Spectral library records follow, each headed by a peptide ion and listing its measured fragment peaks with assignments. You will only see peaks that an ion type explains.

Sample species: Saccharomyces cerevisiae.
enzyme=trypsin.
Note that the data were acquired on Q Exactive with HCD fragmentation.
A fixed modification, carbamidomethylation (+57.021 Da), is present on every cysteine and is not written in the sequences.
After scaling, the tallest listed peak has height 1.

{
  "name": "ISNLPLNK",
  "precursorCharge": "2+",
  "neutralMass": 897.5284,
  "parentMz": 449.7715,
  "mz": [129.1016, 130.0854, 147.1119, 173.1276, 183.1116, 183.1479, 201.1221, 202.0809, 211.1429, 243.1431, 244.1275, 261.1542, 297.1538, 315.1641, 325.1843, 374.2372, 453.2788, 454.2635, 471.2895, 584.3738, 698.4165, 768.4238, 785.4481],
  "intensity": [0.337, 0.139, 0.182, 0.342, 0.042, 0.175, 0.153, 0.160, 0.128, 0.057, 0.109, 0.448, 0.108, 0.234, 0.228, 0.028, 0.041, 0.141, 1.000, 0.145, 0.173, 0.116, 0.390],
  "ann": ["y1-H2O", "y1-NH3", "y1", "a2", "b2-H2O", "internal-LP-CO", "b2", "internal-SN", "internal-LP", "y2-H2O", "y2-NH3", "y2", "b3-H2O", "b3", "internal-NLP", "y3", "y4-H2O", "y4-NH3", "y4", "y5", "y6", "y7-NH3", "y7"]
}
Conf.: confident

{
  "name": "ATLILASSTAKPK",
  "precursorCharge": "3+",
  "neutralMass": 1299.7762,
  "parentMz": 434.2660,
  "mz": [129.1020, 130.0861, 145.0967, 147.1123, 155.0806, 173.0915, 226.1546, 244.1648, 268.1645, 286.1754, 298.2114, 340.2583, 347.1549, 359.7061, 372.2596, 395.2261, 443.2955, 451.7666, 452.2686, 494.3328, 544.3455, 631.3756, 718.4075, 789.4457, 902.5286],
  "intensity": [1.000, 0.252, 0.481, 0.316, 0.125, 0.317, 0.139, 0.488, 0.565, 0.073, 0.057, 0.076, 0.076, 0.057, 0.158, 0.140, 0.075, 0.053, 0.058, 0.053, 0.199, 0.304, 0.657, 0.755, 0.360],
  "ann": ["y1-H2O", "y1-NH3", "a2", "y1", "b2-H2O", "b2", "y2-H2O", "y2", "b3-H2O", "b3", "internal-ILA", "internal-LIL", "internal-ASST", "y7++", "y3", "y8++", "y4", "y9++", "y9++ 13C", "b5-H2O", "y5", "y6", "y7", "y8", "y9"]
}
Conf.: confident

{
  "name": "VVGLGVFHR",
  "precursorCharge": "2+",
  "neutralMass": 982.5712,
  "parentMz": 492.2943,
  "mz": [120.0813, 143.1183, 158.0929, 171.1133, 171.1496, 175.1194, 199.1445, 228.1352, 256.1662, 270.1819, 285.1353, 295.1524, 308.1725, 312.1785, 327.2034, 393.2250, 442.2208, 442.7602, 459.2472, 558.3165, 598.3077, 615.3379, 728.4226, 768.4172, 785.4435, 884.5134],
  "intensity": [0.128, 0.129, 0.031, 0.089, 0.742, 0.233, 0.222, 0.018, 0.235, 0.018, 0.038, 0.058, 0.018, 0.049, 0.040, 0.042, 0.034, 0.038, 0.111, 0.049, 0.016, 0.435, 0.097, 0.055, 1.000, 0.113],
  "ann": ["Imm-F", "internal-GL-CO", "y1-NH3", "internal-GL", "a2", "y1", "b2", "internal-GLG", "b3", "internal-VGL", "internal-FH", "y2-NH3", "y5++", "y2", "internal-VGLG", "y7++", "y3-NH3", "y8++", "y3", "y4", "y5-NH3", "y5", "y6", "y7-NH3", "y7", "y8"]
}
Conf.: confident

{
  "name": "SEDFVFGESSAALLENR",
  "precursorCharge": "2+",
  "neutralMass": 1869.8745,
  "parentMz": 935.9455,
  "mz": [120.0800, 175.1178, 215.1362, 217.0806, 235.1052, 243.1323, 247.1418, 263.1009, 289.1594, 314.0970, 332.1061, 362.1687, 451.1815, 479.1731, 531.2846, 873.4705, 960.5021, 1089.5482, 1146.5657, 1293.6332, 1392.7036],
  "intensity": [0.384, 0.137, 0.054, 0.162, 0.095, 0.075, 0.106, 0.111, 0.155, 0.067, 0.541, 0.096, 0.111, 0.166, 0.116, 0.126, 0.375, 0.098, 0.633, 1.000, 0.123],
  "ann": ["Imm-F", "y1", "internal-LE-CO", "b2", "internal-DF-CO", "internal-LE", "internal-FV", "internal-DF", "y2", "b3-H2O", "b3", "internal-DFV", "a4", "b4", "y4", "y8", "y9", "y10", "y11", "y12", "y13"]
}
Conf.: confident